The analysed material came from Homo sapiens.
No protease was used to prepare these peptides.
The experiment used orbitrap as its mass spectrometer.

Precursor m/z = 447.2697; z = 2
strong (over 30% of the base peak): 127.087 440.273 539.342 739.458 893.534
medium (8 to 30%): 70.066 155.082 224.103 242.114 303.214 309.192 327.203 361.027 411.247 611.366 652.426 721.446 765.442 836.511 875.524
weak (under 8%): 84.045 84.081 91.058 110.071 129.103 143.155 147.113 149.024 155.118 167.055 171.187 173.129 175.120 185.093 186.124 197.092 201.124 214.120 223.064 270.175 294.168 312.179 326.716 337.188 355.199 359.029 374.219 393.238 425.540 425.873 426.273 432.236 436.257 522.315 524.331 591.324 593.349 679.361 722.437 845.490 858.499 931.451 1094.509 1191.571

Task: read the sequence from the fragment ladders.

From precursor m/z 447.2697 and charge 2+, the neutral mass comes to 892.525 Da.

y-ion series, C-terminus onward, starting at 19.018 (water plus a proton):
y1 147.113: +128.095 = K
y2 303.214: +156.101 = R
y3 440.273: +137.059 = H
y4 539.342: +99.069 = V
y5 652.426: +113.084 = L/I
y6 739.458: +87.032 = S
y7 836.511: +97.053 = P
Subtract the last y ion from the whole peptide (MH+): 57.02 = G

With a proton (1.007) as the starting point, the b ladder from the N-terminus reads:
b2 155.082: +154.075 = tentatively G + P, order unknown
b3 242.114: +87.032 = S
b4 355.199: +113.085 = L/I
b6 591.324: +236.125 = tentatively H + V, order unknown
Gap between the last b ion and the whole peptide (MH+, less water): 284.20 = tentatively K + R, order unknown

This spectrum was matched to GPSIVHRK, which has a computed mass of 892.524 Da. The mass differences alone cannot distinguish L from I.

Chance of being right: 0.99
Annotated peaks: 70.066: immonium P | 84.081: immonium K-NH3 | 110.071: immonium H | 127.087: a2 | 129.103: y1-H2O | 147.113: y1 | 155.082: b2 | 173.129: internal-SI-CO | 185.093: internal-PS | 201.124: internal-SI | 214.120: a3 | 224.103: b3-H2O | 242.114: b3 | 270.175: y4++ | 294.168: internal-HR | 303.214: y2 | 326.716: y5++ | 327.203: a4 | 337.188: b4-H2O | 355.199: b4 | 374.219: b7++ | 393.238: internal-VHR | 436.257: b5-H2O | 440.273: y3 | 522.315: y4-NH3 | 539.342: y4 | 591.324: b6 | 652.426: y5 | 721.446: y6-H2O | 722.437: y6-NH3 | 739.458: y6 | 836.511: y7 | 893.534: precursor